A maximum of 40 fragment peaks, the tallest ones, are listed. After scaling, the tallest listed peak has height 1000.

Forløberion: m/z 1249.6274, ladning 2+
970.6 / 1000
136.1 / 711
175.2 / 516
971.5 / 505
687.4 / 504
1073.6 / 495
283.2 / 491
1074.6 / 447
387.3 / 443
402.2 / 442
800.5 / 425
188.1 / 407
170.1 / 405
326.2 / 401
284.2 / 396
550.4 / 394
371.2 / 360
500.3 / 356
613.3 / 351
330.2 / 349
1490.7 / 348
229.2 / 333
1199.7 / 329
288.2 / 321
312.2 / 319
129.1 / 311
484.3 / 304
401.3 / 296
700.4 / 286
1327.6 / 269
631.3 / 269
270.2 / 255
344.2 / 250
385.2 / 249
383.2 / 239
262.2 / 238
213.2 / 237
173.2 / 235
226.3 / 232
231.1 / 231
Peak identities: y1 = 175.2, y2 = 288.2, y3 = 387.3, y4 = 550.4, y5 = 687.4, y6 = 800.5, y8 = 970.6, y10 = 1199.7, y11 = 1327.6, y12 = 1490.7, b2 = 229.2, b3 = 330.2, b4 = 401.3, b6 = 631.3, y2-H2O = 270.2, b3-H2O = 312.2, b4-H2O = 383.2, b5-H2O = 484.3, b6-H2O = 613.3, imm Y = 136.1, y8 M+1 = 971.5
Candidate: IDTATELTYYQNDGILHYVIR (0.99)
Molecular formula: C113H172N28O36; Monoisotopic mass: 2497.2489 Da; Precursor error: -3.5 ppm; Intensity explained: 57%; From protein: Aconitate hydratase A (acnA, P25516)

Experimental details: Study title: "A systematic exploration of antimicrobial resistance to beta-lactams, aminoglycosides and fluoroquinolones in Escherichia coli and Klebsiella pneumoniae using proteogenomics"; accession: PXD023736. Derived from Escherichia coli. Conditions of this sample: material: cell pellet; medium: Mueller-Hinton II broth; time: overnight culture. Digest: trypsin. Fragment spectra were generated by HCD and measured on Orbitrap Fusion Lumos. Low-resolution MS/MS; allow 0.5 m/z on fragment masses.